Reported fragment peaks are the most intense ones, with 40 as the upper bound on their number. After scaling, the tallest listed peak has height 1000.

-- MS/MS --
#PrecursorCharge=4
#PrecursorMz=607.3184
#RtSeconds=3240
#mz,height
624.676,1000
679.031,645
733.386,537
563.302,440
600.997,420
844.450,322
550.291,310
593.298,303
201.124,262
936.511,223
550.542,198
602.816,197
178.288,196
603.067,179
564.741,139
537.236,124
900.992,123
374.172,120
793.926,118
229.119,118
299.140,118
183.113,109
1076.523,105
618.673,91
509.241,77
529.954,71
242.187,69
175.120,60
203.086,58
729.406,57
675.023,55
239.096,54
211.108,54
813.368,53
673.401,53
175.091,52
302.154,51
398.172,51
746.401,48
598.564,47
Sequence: EVYYALTEEEKEGVLEQLKR
Estimated confidence: 0.90
PTMs: none | Molecular formula: C108H172N26O37 | Precursor error: +2.8 ppm | Matched intensity: 78% | Bonds covered: 9 of 19 | Protein's organism: Escherichia coli | Precursor neutral mass: 2425.244 Da | Order not shown by the fragments: E1-V2, E9-L15, E16-K19
Identified fragments: y1 175.120; a2 201.124; b2-18 211.108; b2 229.119; int. LK 242.187; b3-18 374.172; int. YYA 398.172; b4-18 537.236; y18^4 550.291; y18^4+i 550.542; y14^3 563.302; y15^3 600.997; prec-18^4 602.816; prec-17^4 603.067; y16^3 624.676; y5 673.401; y17^3 679.031; y12^2 729.406; y18^3 733.386; y13^2 793.926; y14^2 844.450; y15^2 900.992; y16^2 936.511

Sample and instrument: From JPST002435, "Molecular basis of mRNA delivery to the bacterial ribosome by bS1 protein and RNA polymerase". The sample originates from Escherichia coli. Sample conditions: fraction: peptide SEC fraction 8. Proteolysis: trypsin. Peptides were fragmented with HCD and the spectra were recorded on Orbitrap Fusion Lumos.